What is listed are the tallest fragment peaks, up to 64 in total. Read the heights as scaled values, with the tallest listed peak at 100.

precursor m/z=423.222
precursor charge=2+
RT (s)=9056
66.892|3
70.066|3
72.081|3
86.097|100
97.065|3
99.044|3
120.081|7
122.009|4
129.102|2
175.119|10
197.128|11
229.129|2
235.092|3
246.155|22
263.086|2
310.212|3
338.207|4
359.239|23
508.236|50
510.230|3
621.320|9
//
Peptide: [-17.0265]-QLLC[+45.9877]LAR
Estimated confidence: near certain
Chemical formula: C36H64N10O9S2 | Intensity explained: 89% | Residues the ladder does not order: Q1-L2
Peak annotations:
L/I immonium	86.097
y4	508.236
y3	359.239
y2	246.155
a2	197.128
y1	175.119
y5	621.320
b3	338.207
a3	310.212
int(LC[+45.9877]-28)	235.092
int(LC[+45.9877])	263.086
y2-17	229.129

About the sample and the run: In terms of species, the sample is from Saccharomyces cerevisiae. Recorded for this sample: material: whole cell lysate, affinity pulldown eluate; medium: YPD; time: mid-exponential phase. The proteins were cleaved with trypsin. Measurements were performed with Q Exactive as the instrument.